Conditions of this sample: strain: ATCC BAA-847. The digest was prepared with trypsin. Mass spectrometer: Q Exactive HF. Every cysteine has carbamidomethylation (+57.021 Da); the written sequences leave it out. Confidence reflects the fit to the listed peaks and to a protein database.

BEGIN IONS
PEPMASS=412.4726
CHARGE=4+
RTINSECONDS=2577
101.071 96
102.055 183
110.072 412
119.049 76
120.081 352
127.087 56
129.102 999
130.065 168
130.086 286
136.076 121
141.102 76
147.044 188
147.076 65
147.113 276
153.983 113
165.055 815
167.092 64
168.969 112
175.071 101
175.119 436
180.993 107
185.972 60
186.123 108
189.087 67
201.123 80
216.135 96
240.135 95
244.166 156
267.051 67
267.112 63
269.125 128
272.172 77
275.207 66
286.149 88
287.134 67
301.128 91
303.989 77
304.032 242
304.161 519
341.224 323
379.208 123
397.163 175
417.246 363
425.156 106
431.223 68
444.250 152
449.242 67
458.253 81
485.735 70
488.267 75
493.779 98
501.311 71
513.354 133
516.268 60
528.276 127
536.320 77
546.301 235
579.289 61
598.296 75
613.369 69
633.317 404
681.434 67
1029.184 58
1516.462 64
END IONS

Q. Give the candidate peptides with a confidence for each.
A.
* SSQKKENLVSEIER 0.99

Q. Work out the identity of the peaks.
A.
ion	m/z
imm(Q)	101.071
imm(E)	102.055
a2	147.076
b2	175.071
y1	175.119
y2-H2O	286.149
y2-NH3	287.134
y2	304.161
y3	417.246
b4	431.223
b8-H2O++	449.242
b8++	458.253
y4-H2O	528.276
y5	633.317